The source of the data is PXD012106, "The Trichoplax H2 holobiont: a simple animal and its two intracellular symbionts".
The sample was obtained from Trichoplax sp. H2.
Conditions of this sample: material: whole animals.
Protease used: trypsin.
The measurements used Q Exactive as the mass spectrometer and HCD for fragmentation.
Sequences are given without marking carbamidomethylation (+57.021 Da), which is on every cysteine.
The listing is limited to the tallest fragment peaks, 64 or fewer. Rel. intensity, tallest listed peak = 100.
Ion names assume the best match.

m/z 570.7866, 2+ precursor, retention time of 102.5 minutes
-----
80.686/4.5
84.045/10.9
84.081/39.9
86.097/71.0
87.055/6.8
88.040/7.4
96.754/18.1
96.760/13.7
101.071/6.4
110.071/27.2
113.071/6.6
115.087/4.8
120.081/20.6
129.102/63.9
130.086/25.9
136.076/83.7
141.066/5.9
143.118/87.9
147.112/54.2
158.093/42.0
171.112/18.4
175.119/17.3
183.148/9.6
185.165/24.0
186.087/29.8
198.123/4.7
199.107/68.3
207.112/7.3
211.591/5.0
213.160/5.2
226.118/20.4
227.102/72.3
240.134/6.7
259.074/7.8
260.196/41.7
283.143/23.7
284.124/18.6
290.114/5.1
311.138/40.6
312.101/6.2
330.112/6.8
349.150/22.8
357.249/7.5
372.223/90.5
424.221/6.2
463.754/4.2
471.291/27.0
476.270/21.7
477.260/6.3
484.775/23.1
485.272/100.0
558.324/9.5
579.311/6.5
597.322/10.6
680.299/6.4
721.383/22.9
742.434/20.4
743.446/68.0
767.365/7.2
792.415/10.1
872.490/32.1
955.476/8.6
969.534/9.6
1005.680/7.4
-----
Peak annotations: 147.112 [y_1]; 471.291 [y_4]; 558.324 [y_5]; 721.383 [y_6]; 792.415 [y_7]; 955.476 [y_8]; 186.087 [b_2]; 349.150 [b_3]; 129.102 [y_1-H2O]; 130.086 [y_1-NH3]; 87.055 [a_1]; 158.093 [a_2]; 84.081 [K-NH3 immonium]; 86.097 [L/I immonium]; 136.076 [Y immonium]
First choice: NAYAYSPLNK
Assignment confidence: very strong
Formula: C52H77N13O16
Calculated mass: 1139.5611 Da
Intensity explained: 33%
Cleavages seen: 6 of 9
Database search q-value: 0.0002
From protein: Enhancer of rudimentary homolog (TRIADDRAFT_26253, B3S0H7)
Protein positions: 74-83